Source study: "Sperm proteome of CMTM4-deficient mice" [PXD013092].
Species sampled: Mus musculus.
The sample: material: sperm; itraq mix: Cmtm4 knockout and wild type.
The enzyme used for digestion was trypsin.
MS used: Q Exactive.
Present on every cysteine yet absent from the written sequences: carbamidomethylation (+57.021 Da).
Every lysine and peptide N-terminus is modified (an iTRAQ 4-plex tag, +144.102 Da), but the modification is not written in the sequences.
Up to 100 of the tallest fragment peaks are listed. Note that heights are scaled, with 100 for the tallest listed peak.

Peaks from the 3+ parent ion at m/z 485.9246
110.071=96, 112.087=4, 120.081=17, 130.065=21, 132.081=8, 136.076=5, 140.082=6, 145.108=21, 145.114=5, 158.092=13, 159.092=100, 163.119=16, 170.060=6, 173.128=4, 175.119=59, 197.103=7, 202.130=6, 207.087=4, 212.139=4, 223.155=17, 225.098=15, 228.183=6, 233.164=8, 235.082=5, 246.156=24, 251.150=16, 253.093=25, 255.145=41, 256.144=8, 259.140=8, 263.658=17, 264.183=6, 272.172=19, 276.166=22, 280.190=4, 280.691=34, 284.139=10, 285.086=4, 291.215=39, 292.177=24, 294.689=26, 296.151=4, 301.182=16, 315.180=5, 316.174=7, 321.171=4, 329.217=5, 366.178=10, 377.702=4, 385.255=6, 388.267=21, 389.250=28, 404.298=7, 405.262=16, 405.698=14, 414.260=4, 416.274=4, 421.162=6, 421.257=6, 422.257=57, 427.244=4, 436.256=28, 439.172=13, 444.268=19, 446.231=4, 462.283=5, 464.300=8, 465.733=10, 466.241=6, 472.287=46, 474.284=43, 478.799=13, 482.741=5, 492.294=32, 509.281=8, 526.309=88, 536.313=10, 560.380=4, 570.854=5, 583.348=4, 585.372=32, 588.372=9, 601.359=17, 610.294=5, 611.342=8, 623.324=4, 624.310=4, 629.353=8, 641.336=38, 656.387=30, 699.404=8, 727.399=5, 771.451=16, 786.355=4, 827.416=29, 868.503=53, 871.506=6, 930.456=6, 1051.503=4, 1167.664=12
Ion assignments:
mz,ion
175.12,y1
276.17,y2
389.25,y3
526.31,y4
263.66,y4++
641.34,y5
321.17,y5++
827.42,y6
482.74,y7++
1051.50,y8
292.18,b1
405.26,b2
492.29,b3
629.35,b4
315.18,b4++
930.46,b6
465.73,b6++
158.09,y1-NH3
259.14,y2-NH3
509.28,y4-NH3
255.15,y4-NH3++
623.32,y5-H2O
624.31,y5-NH3
405.70,y6-NH3++
474.28,b3-H2O
611.34,b4-H2O
264.18,a1
464.30,a3
601.36,a4
197.10,int SH-CO
207.09,int SH-H2O
223.16,int HI-CO
225.10,int SH
251.15,int HI
253.09,int DH
366.18,int DHI
439.17,int HWD
110.07,imm(H)
112.09,imm(R-NH3)
120.08,imm(F)
159.09,imm(W)
145.11,tag ion
Interpretation: FLSHWDHITR, probability 99%
Modified residues: only the fixed ones
Elemental formula: C65[13C]3H98N19[15N]O16
Theoretical neutral mass: 1454.7541 Da
Mass error: -1.4 ppm
Matched intensity: 55%
Bond coverage: 9 of 9
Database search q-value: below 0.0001
Precursor neutral mass: 1454.752 Da
Stretches of unproven order: none